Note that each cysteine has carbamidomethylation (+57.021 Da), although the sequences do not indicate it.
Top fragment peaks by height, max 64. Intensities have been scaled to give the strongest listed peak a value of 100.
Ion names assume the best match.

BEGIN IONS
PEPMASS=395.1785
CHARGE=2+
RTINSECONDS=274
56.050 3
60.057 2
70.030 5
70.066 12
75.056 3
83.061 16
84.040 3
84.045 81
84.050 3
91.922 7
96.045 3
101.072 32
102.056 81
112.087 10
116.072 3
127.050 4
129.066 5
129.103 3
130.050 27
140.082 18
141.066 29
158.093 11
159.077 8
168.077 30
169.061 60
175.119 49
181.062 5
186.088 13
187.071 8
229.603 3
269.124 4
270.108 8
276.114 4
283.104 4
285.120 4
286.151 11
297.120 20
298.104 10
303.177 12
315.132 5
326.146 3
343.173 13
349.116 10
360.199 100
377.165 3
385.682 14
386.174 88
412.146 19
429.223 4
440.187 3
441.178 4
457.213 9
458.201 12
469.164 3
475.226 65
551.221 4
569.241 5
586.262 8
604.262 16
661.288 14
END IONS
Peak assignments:
mz,ion
175.119,y1
303.177,y2
360.199,y3
475.226,y4
604.262,y5
661.288,y6
186.088,b2
315.132,b3
286.151,y2-NH3
343.173,y3-NH3
457.213,y4-H2O
458.201,y4-NH3
229.603,y4-NH3++
586.262,y5-H2O
168.077,b2-H2O
169.061,b2-NH3
297.120,b3-H2O
298.104,b3-NH3
412.146,b4-H2O
469.164,b5-H2O
101.072,a1
158.093,a2
386.174,precursor-H2O++
159.077,internal GE-CO
187.071,internal GE
84.045,imm. E-H2O
102.056,imm. E
112.087,imm. R-NH3
Rank 1: QGEDGQR
Assignment confidence: 0.99
Mods: none; Molecular formula: C29H48N12O14; Calculated mass: 788.3413 Da; Precursor error: +1.5 ppm; Share of listed intensity explained: 78%; Bonds covered: 6 of 6; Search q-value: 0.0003; Neutral mass: 788.342 Da; Order not fixed by the main ion series: none

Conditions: This sample is of Mus musculus origin. The sample: strain: GAN-KP gastric cancer cells; material: extracellular vesicles from conditioned medium. Digestion was done with trypsin. Spectra from Q Exactive.